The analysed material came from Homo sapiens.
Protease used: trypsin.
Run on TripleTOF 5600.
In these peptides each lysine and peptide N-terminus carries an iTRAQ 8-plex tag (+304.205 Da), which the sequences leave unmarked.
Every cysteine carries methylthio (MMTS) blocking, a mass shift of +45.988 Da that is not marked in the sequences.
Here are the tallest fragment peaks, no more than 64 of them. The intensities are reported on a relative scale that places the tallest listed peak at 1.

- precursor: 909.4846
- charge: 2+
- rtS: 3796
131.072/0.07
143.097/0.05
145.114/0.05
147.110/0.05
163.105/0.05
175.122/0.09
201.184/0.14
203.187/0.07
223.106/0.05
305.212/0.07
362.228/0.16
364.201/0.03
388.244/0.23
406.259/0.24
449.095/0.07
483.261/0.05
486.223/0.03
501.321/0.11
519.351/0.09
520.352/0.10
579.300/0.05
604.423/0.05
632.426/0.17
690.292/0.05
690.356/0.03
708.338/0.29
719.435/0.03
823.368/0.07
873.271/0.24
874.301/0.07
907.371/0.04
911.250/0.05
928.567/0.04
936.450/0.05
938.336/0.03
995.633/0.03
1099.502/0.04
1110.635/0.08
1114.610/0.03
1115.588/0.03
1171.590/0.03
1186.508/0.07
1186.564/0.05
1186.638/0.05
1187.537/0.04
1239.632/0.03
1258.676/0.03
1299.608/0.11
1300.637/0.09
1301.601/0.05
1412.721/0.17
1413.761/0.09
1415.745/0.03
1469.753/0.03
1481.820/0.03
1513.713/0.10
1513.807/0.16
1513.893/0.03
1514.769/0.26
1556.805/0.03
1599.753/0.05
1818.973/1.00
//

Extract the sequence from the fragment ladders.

The 2+ precursor ion, m/z 909.4846, has neutral mass 1816.955 Da.

The y-ion series, read from the C-terminus, with a start of 19.018 (water plus a proton):
y1 175.122: +156.104 = R
y 579.300: +404.178 = a gap of unknown composition
y 708.338: +129.038 = E
y 823.368: +115.030 = D
y 936.450: +113.082 = L/I
y 1099.502: +163.052 = Y
y 1299.608: +200.106 = a gap that fits L/I + S, or T + V (order open)
MH+ minus the last y ion: 518.35 = a gap that fits L/I + T, after taking off the terminal +304.21 (order open)

b series | from N-terminus | start H+ (1.007):
b1 406.259: +405.252 = T with the terminal +304.21
b2 519.351: +113.092 = L/I
b3 632.426: +113.075 = L/I
b 1110.635: +478.209 = a gap of unknown composition

From b 632.426, y 1099.502 and the neutral mass: 87.04 = S

What the steps support is TLLSYLDE[404.178 Da]R; they leave the rest open. L is written for L/I.

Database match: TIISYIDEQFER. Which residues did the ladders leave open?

QFE accounts for the 404.178 gap (calc. 404.170).
Whole peptide: calculated 1816.951 Da, measured 1816.955.

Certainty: 0.99
Assignments: 175.122 y1, 579.300 y4, 708.338 y5, 823.368 y6, 936.450 y7, 1099.502 y8, 1186.564 y9, 1299.608 y10, 1412.721 y11, 406.259 b1, 519.351 b2, 632.426 b3, 995.633 b6, 1110.635 b7, 604.423 a3, 486.223 internal IDEQ